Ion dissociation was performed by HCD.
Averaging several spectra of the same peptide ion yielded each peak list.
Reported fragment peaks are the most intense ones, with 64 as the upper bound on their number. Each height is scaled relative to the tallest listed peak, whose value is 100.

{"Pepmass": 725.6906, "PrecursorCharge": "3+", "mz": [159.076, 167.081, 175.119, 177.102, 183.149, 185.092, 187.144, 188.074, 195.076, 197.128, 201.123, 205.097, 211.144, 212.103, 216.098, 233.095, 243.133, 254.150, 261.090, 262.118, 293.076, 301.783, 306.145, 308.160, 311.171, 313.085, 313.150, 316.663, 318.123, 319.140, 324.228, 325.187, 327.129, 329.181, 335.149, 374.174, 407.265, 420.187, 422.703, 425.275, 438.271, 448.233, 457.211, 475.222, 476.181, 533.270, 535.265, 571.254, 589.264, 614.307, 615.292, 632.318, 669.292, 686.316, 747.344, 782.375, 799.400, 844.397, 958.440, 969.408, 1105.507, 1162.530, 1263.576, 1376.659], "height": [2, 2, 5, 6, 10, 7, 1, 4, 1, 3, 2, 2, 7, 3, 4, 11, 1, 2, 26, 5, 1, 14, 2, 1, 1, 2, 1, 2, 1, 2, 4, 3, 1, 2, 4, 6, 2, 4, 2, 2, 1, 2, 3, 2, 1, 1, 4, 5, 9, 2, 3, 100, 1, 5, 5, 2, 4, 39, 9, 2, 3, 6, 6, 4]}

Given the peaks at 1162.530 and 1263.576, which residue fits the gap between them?
A residue mass of 101.048, that of threonine (T), matches the observed gap of 101.046.

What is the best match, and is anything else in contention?
MEITNPILTGFNPDPSLC(cam)R
Estimated confidence: very strong
Next best: nothing close

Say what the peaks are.
175.12	y1
335.15	y2
448.23	y3
535.27	y4
632.32	y5
316.66	y5 2+
747.34	y6
844.40	y7
422.70	y7 2+
958.44	y8
1105.51	y9
1162.53	y10
1263.58	y11
1376.66	y12
261.09	b2
374.17	b3
475.22	b4
589.26	b5
686.32	b6
799.40	b7
318.12	y2-NH3
614.31	y5-H2O
615.29	y5-NH3
457.21	b4-H2O
571.25	b5-H2O
669.29	b6-NH3
782.38	b7-NH3
233.10	a2
159.08	int(TG)
167.08	int(PS-H2O)
177.10	int(GF-CO)
183.15	int(PI-CO)
185.09	int(PS)
201.12	int(SL)
205.10	int(GF)
211.14	int(PI)
212.10	int(NP)
216.10	int(TN)
243.13	int(EI)
262.12	int(FN)
306.15	int(TGF)
311.17	int(ITN-H2O)
313.15	int(TNP)
319.14	int(GFN)
324.23	int(PIL)
325.19	int(NPI)
327.13	int(NPD)
329.18	int(ITN)
420.19	int(TGFN)
425.28	int(PILT)
438.27	int(NPIL)

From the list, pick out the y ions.
y1, y2, y3, y4, y5, y6, y7, y8, y9, y10, y11 and y12.

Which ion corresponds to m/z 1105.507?
The peak at m/z 1105.507 is the ion y9, which here means the last 9 residues (FNPDPSLCR), charge 1+.

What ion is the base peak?
m/z: 632.318 | Ion: y5 | Description: the last 5 residues (PSLCR), charge 1+